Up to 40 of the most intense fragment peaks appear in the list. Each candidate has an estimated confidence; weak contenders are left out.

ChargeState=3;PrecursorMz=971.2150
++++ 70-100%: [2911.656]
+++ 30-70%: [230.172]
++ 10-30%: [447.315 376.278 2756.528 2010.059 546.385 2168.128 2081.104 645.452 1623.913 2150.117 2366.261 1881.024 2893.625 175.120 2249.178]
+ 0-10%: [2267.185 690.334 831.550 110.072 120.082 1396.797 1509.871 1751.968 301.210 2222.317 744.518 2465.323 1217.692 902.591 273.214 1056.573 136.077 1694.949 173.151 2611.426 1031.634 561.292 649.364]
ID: [TMT6plex]-AMEEPLRQIVLNAGEEASVVVAK[TMT6plex], 0.99
Mods: a TMT 6/10/11-plex tag on the N-terminus and a TMT 6/10/11-plex tag on K23
Formula: C122[13C]8H221N31[15N]2O39S
Calculated monoisotopic mass: 2910.6254 Da
Precursor error: -0.8 ppm
Share of listed intensity explained: 86%
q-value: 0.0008
Protein: Chaperonin GroEL (groEL, Q0KDR7)
Residues: 446-468
Organism: Cupriavidus necator
Precursor neutral mass: 2910.623 Da
Order not shown by the fragments: M2-E3, P5-R7, Q8-I9
Annotated peaks: intact tag = 230.172, a1 = 273.214, b1 = 301.210, y1 = 376.278, y2 = 447.315, y3 = 546.385, b3 = 561.292, y4 = 645.452, b9++ = 649.364, b4 = 690.334, y5 = 744.518, y6 = 831.550, y7 = 902.591, y8 = 1031.634, b7 = 1056.573, y10 = 1217.692, b10 = 1396.797, b11 = 1509.871, b12 = 1623.913, b13 = 1694.949, b14 = 1751.968, b15 = 1881.024, b16 = 2010.059, b17 = 2081.104, b18-H2O = 2150.117, b18 = 2168.128, y19 = 2222.317, b19-H2O = 2249.178, b19 = 2267.185, b20 = 2366.261, b21 = 2465.323, y22 = 2611.426, precursor = 2911.656

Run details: Source species: Cupriavidus necator H16. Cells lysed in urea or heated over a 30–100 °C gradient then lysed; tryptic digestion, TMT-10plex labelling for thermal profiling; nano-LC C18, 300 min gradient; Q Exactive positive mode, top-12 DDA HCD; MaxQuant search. Sample conditions: strain: H16; material: cells. Enzymatic digestion was performed using trypsin. What were the spectra measured on? Q Exactive. The software merged each recognised isotope cluster into one peak at charge 1.